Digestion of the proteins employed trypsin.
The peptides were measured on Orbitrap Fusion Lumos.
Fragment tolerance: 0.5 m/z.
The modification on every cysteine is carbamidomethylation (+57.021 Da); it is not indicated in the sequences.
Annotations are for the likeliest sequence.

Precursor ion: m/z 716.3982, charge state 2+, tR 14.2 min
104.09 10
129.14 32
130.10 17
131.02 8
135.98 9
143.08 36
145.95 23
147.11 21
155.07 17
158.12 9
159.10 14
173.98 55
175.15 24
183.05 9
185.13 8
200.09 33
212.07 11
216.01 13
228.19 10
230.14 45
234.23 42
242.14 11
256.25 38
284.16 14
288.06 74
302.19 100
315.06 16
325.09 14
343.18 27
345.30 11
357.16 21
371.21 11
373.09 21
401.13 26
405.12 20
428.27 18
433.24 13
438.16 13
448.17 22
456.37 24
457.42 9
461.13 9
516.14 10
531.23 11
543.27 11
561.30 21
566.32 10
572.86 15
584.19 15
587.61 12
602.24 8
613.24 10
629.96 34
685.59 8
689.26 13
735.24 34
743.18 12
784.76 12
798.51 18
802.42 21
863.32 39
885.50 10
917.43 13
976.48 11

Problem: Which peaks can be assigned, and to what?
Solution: {"b2": 288.06, "b1": 173.98, "y2": 234.23, "y11 2+": 629.96, "y1-H2O": 129.14, "b3": 401.13, "a1": 145.95, "y4": 448.17, "y5": 561.30, "y1": 147.11, "a3": 373.09, "y7": 802.42, "y10 2+": 572.86, "y8": 917.43, "y6": 689.26, "y6 2+": 345.30, "y5-H2O or b9 2+": 543.27, "b5-NH3": 613.24, "immonium M": 104.09, "a5": 602.24}

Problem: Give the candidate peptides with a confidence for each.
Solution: (+42.01)-MNINDLKLTLSK
Posterior probability: 0.99